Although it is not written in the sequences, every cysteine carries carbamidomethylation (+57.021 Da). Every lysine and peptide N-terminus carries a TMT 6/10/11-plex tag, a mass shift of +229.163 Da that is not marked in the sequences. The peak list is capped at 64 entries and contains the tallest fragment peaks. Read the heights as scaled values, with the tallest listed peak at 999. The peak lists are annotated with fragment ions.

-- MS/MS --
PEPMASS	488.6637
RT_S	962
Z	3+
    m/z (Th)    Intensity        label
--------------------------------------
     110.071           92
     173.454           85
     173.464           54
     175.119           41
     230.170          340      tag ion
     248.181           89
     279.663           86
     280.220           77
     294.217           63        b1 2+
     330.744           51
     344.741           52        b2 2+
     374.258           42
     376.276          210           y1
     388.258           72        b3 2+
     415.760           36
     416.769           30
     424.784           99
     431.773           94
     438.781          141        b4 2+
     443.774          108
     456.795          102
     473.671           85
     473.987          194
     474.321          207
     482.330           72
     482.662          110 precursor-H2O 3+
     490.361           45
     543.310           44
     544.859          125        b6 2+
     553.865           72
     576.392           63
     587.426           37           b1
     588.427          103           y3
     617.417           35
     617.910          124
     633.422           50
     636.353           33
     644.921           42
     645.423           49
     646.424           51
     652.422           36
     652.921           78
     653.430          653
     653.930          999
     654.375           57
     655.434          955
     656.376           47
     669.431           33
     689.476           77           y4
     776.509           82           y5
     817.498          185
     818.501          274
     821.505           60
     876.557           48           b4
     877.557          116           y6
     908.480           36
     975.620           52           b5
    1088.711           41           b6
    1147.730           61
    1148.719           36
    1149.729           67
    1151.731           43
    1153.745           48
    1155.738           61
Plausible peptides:
1. KTSTVLK	99%
Molecular formula: C58[13C]12H125N12[15N]3O17 | Calculated mass: 1462.9691 Da | Error: +0.1 ppm | Matched intensity: 22% | Bond coverage: 6 of 6 | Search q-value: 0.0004 | Source protein: Gem-associated protein 4 (GEMIN4, P57678) | Protein positions: 389-395 | Measured neutral mass: 1462.969 Da | Stretches of unproven order: none

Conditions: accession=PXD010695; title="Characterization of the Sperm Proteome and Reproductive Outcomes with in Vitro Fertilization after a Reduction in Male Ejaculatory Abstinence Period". The sample material stems from Homo sapiens. Recorded for this sample: material: sperm from semen; clinical group: normal. Cleaved with trypsin. These are HCD spectra acquired on Orbitrap Fusion.